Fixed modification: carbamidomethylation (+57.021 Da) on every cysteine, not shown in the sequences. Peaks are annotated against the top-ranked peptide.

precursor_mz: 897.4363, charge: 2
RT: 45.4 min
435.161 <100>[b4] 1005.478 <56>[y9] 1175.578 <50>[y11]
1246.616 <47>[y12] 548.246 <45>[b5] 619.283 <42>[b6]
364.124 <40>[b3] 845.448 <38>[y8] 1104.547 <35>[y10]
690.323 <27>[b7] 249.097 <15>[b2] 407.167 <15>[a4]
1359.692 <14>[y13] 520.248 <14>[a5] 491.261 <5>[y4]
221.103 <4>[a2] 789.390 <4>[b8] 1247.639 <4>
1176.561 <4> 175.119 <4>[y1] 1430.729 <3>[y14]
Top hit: [Gln->pyro-Glu]-QHDALAAVCPGTVNTTR
ID confidence: 99%
Modifications: cyclisation to pyroglutamate on the N-terminus
Molecular formula: C74H120N24O26S
Calculated monoisotopic mass: 1792.8526 Da
Mass error: +3.0 ppm
Cleavages seen: 10 of 16
Order not shown by the fragments: Q1-H2, P10-V13, N14-T16

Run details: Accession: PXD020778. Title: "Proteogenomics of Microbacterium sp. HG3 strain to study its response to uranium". The biological source of the sample is Microbacterium sp. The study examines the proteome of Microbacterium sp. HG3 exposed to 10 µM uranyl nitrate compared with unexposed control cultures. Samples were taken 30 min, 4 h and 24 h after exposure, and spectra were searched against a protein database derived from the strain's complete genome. Recorded for this sample: strain: HG3. The protease used was trypsin. Measurements were performed with Q Exactive HF as the instrument.